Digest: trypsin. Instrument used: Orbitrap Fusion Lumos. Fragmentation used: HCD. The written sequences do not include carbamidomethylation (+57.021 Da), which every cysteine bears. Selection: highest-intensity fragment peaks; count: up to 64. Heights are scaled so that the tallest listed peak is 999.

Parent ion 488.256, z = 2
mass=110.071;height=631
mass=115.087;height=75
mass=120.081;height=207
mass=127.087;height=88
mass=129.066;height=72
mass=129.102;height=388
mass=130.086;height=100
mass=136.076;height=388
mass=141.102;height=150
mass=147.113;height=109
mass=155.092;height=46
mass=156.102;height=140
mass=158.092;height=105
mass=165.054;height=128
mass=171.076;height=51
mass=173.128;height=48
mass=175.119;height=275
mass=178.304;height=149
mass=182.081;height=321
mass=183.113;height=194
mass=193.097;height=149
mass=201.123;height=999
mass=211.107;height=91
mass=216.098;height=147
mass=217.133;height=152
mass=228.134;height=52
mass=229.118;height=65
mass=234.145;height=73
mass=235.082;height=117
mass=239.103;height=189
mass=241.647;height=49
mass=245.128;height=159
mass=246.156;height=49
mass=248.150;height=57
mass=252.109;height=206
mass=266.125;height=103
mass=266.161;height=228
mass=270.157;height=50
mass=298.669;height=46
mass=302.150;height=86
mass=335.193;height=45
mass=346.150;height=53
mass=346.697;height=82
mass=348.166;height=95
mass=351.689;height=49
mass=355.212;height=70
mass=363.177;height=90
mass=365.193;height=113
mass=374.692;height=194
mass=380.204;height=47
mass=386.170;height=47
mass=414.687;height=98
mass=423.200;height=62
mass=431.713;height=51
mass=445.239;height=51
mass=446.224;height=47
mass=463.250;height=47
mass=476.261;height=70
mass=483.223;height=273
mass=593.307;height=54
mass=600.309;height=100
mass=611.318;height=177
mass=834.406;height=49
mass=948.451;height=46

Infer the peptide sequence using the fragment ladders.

The precursor m/z of 488.256 at charge 2+ translates to a neutral mass of 974.497 Da.

Starting from water plus a proton (19.018), the y series reads from the C-terminus:
y1 182.081: +163.063 = Y
y2 239.103: +57.022 = G
y3 386.170: +147.067 = F
y4 483.223: +97.053 = P
y5 611.318: +128.095 = K
Intact peptide (MH+) less the final y ion: 364.19 = residues not identified by this step

The b ions, taken from the N-terminus, build up from a proton (1.007):
b2 228.134: +227.127 = a gap (could be A + R, or L/I + N, or Q + V, in either order)
b3 365.193: +137.059 = H

Reading, N- to C-terminus: <gap 227.127>HKPFGY (unresolved stretches are given as masses).

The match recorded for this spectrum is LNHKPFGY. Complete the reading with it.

227.127 Da is LN, whose residues add up to 227.127.
Total: 974.497 Da calculated, 974.497 Da from the precursor.

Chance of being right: 99%
Labelled peaks: {"110.07": "imm H", "136.08": "imm Y", "182.08": "y_1", "483.22": "y_4", "120.08": "imm F", "374.69": "y_6++", "239.10": "y_2", "611.32": "y_5", "365.19": "b_3", "348.17": "b_3-NH3", "211.11": "b_2-NH3", "302.15": "internal PFG", "476.26": "b_4-NH3", "423.20": "y_7-NH3++", "228.13": "b_2", "431.71": "y_7++", "380.20": "internal NHK", "386.17": "y_3"}